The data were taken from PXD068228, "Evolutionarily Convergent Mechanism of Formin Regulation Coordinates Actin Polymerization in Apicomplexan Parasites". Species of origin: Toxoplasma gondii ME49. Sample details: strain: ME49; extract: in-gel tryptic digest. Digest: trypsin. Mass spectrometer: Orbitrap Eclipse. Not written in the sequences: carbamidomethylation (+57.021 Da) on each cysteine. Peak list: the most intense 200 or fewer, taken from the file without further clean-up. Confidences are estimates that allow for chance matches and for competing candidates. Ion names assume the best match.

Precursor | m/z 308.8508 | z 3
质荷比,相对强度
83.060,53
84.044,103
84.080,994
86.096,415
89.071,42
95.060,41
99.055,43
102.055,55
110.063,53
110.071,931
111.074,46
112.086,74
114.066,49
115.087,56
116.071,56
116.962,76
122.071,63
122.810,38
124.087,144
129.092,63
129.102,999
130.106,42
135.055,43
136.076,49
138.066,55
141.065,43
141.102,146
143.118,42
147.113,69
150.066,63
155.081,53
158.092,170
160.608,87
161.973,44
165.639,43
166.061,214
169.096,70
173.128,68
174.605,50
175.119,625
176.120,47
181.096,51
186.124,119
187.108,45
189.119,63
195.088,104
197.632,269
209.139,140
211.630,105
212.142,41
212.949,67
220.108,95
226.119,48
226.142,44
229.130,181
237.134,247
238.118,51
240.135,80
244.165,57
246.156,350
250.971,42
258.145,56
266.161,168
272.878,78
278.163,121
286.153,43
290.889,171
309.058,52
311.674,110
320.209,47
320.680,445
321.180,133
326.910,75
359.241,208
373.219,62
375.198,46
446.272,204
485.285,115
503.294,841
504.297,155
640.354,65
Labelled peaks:
y1 175.119
y2 246.156
y3 359.241
y4 446.272
y5 503.294
y6 640.354
y6++ 320.680
b2 186.124
b4++ 211.630
y1-NH3 158.092
y2-NH3 229.130
y5-H2O 485.285
y6-H2O++ 311.674
b2-NH3 169.096
internal-HG 195.088
internal-VH-CO 209.139
internal-VH 237.134
internal-GSL-H2O 240.135
internal-GSL 258.145
K-NH3 immonium 84.080
L/I immonium 86.096
H immonium 110.071
R-NH3 immonium 112.086
H immonium isotope 111.074
y6++ isotope 321.180
y5 isotope 504.297
Candidates, best first:
- GKVHGSLAR (very high, 99%)
Chemical formula: C39H69N15O11 | Explained intensity: 59% | Cleavages seen: 7 of 8 | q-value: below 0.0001 | Protein match: 40S ribosomal protein S30 (RPS30, A0A125YL32) | Observed mass: 923.531 Da | Residues the ladder does not order: G1-K2